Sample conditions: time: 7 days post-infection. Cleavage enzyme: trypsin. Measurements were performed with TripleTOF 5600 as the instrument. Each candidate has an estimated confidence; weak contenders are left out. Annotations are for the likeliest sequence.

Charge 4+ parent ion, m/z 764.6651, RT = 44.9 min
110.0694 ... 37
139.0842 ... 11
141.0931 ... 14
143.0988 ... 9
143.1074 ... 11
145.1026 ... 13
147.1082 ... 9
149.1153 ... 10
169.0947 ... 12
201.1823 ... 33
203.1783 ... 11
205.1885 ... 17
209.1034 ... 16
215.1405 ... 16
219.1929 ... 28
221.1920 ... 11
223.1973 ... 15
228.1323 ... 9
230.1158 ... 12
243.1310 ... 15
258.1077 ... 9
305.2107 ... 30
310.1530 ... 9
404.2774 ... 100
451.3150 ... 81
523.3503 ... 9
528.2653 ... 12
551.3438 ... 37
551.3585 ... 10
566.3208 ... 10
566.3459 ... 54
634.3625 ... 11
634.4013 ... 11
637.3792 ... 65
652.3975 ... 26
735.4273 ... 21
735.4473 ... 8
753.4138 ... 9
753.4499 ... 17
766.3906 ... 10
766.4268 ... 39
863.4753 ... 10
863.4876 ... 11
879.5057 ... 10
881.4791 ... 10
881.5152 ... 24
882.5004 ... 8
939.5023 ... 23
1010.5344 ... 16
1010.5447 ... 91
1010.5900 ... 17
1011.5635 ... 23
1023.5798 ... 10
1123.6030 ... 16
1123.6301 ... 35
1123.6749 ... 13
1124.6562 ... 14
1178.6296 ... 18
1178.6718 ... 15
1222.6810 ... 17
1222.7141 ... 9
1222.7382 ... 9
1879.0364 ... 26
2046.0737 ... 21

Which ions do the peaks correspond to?
451.3150 [y_1+], 566.3459 [y_2+], 637.3792 [y_3+], 766.4268 [y_4+], 879.5057 [y_5+], 1178.6296 [y_8+], 404.2774 [b_1+], 551.3438 [b_2+], 652.3975 [b_3+], 753.4499 [b_4+], 881.5152 [b_5+], 1010.5447 [b_6+], 1123.6301 [b_7+], 1222.7141 [b_8+], 939.5023 [b_14++], 2046.0737 [b_16+], 735.4273 [b_4-H2O+], 863.4876 [b_5-H2O+], 523.3503 [a_2+], 209.1034 [internal HA], 215.1405 [internal EL-CO], 228.1323 [internal VQ], 243.1310 [internal EL], 258.1077 [internal QE], 310.1530 [internal THA], 110.0694 [imm. H], 305.2107 [intact tag]

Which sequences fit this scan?
(+304.21)-VFTTQELVQAFTHAPAMLEADK(+304.21)
P(correct): 99%

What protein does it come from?
Activator of Hsp90 ATPase AHSA1-like N-terminal domain-containing protein (AHSA1, A0ABI7ZSU1), residues 225 to 246.

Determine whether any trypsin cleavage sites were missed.
Zero.